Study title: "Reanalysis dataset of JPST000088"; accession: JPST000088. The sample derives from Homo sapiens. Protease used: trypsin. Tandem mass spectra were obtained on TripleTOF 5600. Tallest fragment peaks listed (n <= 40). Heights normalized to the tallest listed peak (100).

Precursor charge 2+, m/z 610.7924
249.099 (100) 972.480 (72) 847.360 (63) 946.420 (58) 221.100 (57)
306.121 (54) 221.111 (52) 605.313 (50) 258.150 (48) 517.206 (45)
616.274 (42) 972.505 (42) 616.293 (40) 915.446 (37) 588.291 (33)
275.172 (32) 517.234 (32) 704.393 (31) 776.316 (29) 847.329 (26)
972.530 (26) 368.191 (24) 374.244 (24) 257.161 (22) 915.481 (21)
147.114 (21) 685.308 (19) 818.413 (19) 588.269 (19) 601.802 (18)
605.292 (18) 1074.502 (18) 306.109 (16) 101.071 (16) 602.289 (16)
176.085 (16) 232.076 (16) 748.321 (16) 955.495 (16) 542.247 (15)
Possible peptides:
  (pyro)-QHGPNVC(cam)AVQK (prob. 99%)
Modified residues: cyclisation to pyroglutamate on the N-terminus and carbamidomethylation on C7; Mass error: -5.4 ppm; Matched intensity: 67%; Backbone bonds with an ion: 9 of 10; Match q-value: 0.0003; Protein: Transforming growth factor-beta-induced protein ig-h3 (TGFBI, Q15582); Position in protein: 43-53; Species: Homo sapiens; Order not shown by the fragments: Q1-H2
Fragment ions: Imm-Q at 101.071 | y1 at 147.114 | a2 at 221.100 | b2-NH3 at 232.076 | b2 at 249.099 | y2-H2O at 257.161 | y2-NH3 at 258.150 | y2 at 275.172 | b3 at 306.121 | y3 at 374.244 | b5 at 517.206 | y5-NH3 at 588.291 | parent-H2O++ at 601.802 | parent-NH3++ at 602.289 | y5 at 605.313 | b6 at 616.293 | y6 at 704.393 | a7 at 748.321 | b7 at 776.316 | y7 at 818.413 | b8 at 847.360 | y8 at 915.481 | b9 at 946.420 | y9 at 972.505 | b10 at 1074.502